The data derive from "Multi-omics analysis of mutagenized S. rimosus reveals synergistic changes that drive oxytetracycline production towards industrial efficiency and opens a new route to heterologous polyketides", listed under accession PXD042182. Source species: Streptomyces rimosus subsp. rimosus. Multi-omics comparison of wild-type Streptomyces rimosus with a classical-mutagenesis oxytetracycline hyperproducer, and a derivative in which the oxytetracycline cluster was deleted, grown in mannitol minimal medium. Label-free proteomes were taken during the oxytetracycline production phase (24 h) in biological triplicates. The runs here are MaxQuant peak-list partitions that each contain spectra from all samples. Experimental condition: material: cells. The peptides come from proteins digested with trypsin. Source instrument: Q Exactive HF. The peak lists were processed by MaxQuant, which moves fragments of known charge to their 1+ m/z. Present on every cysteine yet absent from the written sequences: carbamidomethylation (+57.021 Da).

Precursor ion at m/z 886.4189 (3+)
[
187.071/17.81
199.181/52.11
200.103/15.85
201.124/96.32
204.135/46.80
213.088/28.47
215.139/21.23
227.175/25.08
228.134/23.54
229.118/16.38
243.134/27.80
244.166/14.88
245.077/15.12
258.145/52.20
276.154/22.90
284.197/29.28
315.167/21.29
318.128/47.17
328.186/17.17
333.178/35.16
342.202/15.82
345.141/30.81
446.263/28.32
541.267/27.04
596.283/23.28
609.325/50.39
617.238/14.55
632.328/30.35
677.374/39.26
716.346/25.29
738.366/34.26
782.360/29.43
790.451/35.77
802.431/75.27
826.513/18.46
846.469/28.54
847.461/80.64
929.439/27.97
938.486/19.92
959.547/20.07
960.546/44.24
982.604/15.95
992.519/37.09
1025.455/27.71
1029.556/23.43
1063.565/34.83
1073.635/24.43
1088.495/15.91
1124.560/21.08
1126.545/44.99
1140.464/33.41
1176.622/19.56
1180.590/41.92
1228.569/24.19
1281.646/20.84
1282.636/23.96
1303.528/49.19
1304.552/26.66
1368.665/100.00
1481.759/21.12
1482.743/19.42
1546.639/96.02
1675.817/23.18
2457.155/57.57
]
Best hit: SLGFDENAFGHISTGGGASLEYLEGK isolated at M+1
Certainty: good
Modified residues: none
Explained intensity: 29%
Bond coverage: 13 of 25
Neutral mass: 2656.235 Da (M+1 peak)
What each peak is: 204.14 is y2 +GK | 333.18 is y3 +E | 446.26 is y4 +L | 609.33 is y5 +Y | 738.37 is y6 +E | 938.49 is y8 +SL | 1180.59 is y12 | 1281.65 is y13 +T | 1368.67 is y14 +S | 1481.76 is y15 +I | 1675.82 is y17 +GH | 1228.57 is y24^2 | 201.12 is b2 +SL | 258.15 is b3 +G | 315.17 is y3-18